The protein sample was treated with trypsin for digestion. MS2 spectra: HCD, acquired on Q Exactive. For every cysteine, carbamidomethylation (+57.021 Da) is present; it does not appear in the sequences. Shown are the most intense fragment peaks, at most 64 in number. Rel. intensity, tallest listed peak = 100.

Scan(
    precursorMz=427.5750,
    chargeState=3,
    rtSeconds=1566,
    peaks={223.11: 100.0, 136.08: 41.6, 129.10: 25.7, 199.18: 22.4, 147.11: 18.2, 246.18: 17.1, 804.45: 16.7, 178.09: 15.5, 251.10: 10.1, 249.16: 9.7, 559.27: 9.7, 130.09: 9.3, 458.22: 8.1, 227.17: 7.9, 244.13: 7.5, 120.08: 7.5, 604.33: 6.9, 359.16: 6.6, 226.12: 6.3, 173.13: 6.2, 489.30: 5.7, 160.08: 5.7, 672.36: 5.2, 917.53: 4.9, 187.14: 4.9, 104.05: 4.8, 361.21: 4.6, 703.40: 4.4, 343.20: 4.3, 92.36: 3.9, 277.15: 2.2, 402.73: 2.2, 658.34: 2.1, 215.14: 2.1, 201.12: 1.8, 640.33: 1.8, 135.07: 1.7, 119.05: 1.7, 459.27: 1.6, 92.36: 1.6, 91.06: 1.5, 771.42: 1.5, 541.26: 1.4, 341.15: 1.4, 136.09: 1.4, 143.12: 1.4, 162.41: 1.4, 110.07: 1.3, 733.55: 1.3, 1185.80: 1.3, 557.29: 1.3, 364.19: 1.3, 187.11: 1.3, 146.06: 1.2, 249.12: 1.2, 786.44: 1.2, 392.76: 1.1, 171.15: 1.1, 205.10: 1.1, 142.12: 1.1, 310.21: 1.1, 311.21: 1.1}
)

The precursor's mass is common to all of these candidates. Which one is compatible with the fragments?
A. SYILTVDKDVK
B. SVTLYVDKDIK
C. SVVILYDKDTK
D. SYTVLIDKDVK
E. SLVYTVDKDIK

Best fit: A

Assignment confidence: firm
What each peak is:
147.11 y1
246.18 y2
361.21 y3
489.30 y4
604.33 y5
703.40 y6
804.45 y7
402.73 y7++
917.53 y8
459.27 y8++
251.10 b2
364.19 b3
129.10 y1-H2O
130.09 y1-NH3
343.20 y3-H2O
786.44 y7-H2O
223.11 a2
173.13 internal TV-CO
187.14 internal LT-CO
199.18 internal IL-CO
201.12 internal TV
215.14 internal LT
227.17 internal IL
244.13 internal DK
249.16 internal YI-CO
277.15 internal YI
359.16 internal DKD
458.22 internal VDKD
136.08 imm Y